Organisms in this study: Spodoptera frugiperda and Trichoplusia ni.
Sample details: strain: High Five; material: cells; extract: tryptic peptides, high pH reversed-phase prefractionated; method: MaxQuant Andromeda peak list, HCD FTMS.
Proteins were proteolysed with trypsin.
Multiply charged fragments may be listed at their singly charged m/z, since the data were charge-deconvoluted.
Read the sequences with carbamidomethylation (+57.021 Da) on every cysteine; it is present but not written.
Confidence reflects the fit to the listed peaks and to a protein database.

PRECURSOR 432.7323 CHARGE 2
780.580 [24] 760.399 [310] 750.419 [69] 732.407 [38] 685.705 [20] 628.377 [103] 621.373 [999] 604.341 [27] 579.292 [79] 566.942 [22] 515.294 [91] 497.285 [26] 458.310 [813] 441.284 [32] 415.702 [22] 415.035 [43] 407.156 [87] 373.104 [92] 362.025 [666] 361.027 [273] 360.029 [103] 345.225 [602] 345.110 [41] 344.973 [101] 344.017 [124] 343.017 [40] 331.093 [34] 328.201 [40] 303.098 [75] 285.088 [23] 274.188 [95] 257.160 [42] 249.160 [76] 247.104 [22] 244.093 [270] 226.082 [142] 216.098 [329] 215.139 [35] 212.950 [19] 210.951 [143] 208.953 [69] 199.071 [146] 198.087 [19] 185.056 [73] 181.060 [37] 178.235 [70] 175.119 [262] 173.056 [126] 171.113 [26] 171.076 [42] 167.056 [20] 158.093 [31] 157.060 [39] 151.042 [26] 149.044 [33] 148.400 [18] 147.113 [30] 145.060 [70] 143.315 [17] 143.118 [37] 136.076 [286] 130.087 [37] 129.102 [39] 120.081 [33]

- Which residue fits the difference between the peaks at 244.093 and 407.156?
  gap=163.063; residue=tyrosine (Y); residue mass=163.063

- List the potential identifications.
  NEYLAVR - 0.99

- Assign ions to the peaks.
  136.08  Imm-Y
143.12  internal AV-CO
158.09  y1-NH3+
171.11  internal AV
175.12  y1+
216.10  a2+
226.08  b2-H2O+
244.09  b2+
257.16  y2-NH3+
274.19  y2+
328.20  y3-NH3+
345.23  y3+
407.16  b3+
441.28  y4-NH3+
458.31  y4+
604.34  y5-NH3+
621.37  y5+
732.41  y6-H2O+
750.42  y6+

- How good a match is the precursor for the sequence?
  Error in ppm: -0.1 (calculated m/z 432.7323).

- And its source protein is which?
  Protein piccolo isoform X1 (LOC118276143, A0A9R0ECE3, Spodoptera frugiperda), residues 447 to 453 (not unique: other genes encoding it, 1).

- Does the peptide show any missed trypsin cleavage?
  It has none.